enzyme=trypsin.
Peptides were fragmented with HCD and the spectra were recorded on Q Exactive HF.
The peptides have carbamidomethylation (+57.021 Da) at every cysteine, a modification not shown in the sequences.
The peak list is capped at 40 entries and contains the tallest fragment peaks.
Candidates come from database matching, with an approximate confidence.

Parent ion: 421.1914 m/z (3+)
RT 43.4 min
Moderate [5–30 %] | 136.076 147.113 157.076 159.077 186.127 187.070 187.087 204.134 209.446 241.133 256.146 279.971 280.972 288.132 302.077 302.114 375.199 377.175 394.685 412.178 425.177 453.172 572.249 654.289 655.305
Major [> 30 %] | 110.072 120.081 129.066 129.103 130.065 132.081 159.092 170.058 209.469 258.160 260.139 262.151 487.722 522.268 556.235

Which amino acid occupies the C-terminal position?
Residue: lysine (K).

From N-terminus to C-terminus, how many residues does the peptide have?
11 residues in total.

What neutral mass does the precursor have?
It is 1260.552 Da, since (m/z − 1.00728) × 3 gives that value.

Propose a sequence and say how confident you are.
TWGEEHFGNGK
Confidence: 99%
Alternative assignments: none close

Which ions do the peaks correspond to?
110.07 H immonium
120.08 F immonium
129.10 y1-H2O
147.11 y1
159.09 W immonium
204.13 y2
260.14 a2
288.13 b2
375.20 y4
394.69 y7++
453.17 int(GEEH)
487.72 y9++
522.27 y5
572.25 y10-NH3++

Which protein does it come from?
Protein EARLY STARVATION 1, chloroplastic (ESV1, F4I9G2), residues 341 to 351; the same sequence is also encoded elsewhere (other genes: 2).

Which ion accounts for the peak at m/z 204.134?
The signal at m/z 204.134 is annotated y2: the last 2 residues (GK), charge 1+.

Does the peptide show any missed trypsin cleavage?
It has none.

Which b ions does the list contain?
b2.